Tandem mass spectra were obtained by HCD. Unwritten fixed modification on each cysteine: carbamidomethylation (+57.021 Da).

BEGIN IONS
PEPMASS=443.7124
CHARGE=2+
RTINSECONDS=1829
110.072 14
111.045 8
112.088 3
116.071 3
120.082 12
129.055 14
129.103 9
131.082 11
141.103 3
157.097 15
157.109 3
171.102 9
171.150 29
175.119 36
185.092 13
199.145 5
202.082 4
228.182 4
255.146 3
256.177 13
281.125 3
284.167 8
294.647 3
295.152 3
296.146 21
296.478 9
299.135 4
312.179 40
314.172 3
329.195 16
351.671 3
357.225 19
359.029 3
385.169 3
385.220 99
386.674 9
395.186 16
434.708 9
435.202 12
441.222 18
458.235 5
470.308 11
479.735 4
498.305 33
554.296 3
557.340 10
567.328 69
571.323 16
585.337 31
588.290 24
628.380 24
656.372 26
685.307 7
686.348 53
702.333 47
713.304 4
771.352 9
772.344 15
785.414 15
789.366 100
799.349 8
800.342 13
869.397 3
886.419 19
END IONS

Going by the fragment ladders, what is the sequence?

With a charge of 2+, the precursor at m/z 443.7124 amounts to 885.410 Da as a neutral molecule.

y ions: C-terminus first, starting mass water plus a proton (19.018):
y1 175.119: +156.101 = R
y2 312.179: +137.060 = H
y3 441.222: +129.043 = E
y4 588.290: +147.068 = F
y5 702.333: +114.043 = N
y6 789.366: +87.033 = S
Taking the last y ion from MH+ leaves 97.05 = P

b ladder (N-terminus first), start = proton (1.007):
b2 185.092: +184.085 = a mass that would fit P + S
b3 299.135: +114.043 = N

Peptide: PSNFEHR | calculated mass: 885.409 Da.

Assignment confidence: 0.99
Fragment ions:
* 110.072 = imm. H
* 112.088 = imm. R-NH3
* 120.082 = imm. F
* 157.097 = a2
* 157.109 = y1-H2O
* 175.119 = y1
* 185.092 = b2
* 281.125 = b3-H2O
* 294.647 = y4^2
* 295.152 = y2-NH3
* 299.135 = b3
* 312.179 = y2
* 351.671 = y5^2
* 386.674 = y6-NH3^2
* 395.186 = y6^2
* 434.708 = parent-H2O^2
* 435.202 = parent-NH3^2
* 441.222 = y3
* 588.290 = y4
* 685.307 = y5-NH3
* 702.333 = y5
* 771.352 = y6-H2O
* 772.344 = y6-NH3
* 789.366 = y6
* 886.419 = parent